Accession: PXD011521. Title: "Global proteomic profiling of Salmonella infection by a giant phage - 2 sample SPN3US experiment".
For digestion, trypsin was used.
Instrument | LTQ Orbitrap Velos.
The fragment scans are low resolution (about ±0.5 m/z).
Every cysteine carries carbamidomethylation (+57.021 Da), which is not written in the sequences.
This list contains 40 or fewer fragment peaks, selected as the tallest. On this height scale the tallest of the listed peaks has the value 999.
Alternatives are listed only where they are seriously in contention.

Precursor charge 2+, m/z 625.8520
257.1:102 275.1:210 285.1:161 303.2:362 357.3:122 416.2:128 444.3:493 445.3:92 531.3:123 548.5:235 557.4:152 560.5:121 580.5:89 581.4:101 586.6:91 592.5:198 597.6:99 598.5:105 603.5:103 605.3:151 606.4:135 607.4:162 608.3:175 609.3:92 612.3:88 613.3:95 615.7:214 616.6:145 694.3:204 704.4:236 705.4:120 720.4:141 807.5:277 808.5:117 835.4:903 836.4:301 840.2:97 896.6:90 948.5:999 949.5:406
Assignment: (ac)-LFIDYLSPLK
Estimated probability: 0.85
Mods: acetylation on the N-terminus | Theoretical neutral mass: 1249.6958 Da | Mass error: -5.1 ppm | Precursor neutral mass: 1249.689 Da | Order not shown by the fragments: P8-K10
Peak labels: 357.3 y3+; 444.3 y4+; 557.4 y5+; 720.4 y6+; 835.4 y7+; 948.5 y8+; 548.5 y9++; 303.2 b2+; 416.2 b3+; 531.3 b4+; 694.3 b5+; 807.5 b6+; 285.1 b2-H2O+; 275.1 a2+; 445.3 y4+ 13C; 808.5 b6+ 13C; 836.4 y7+ 13C; 949.5 y8+ 13C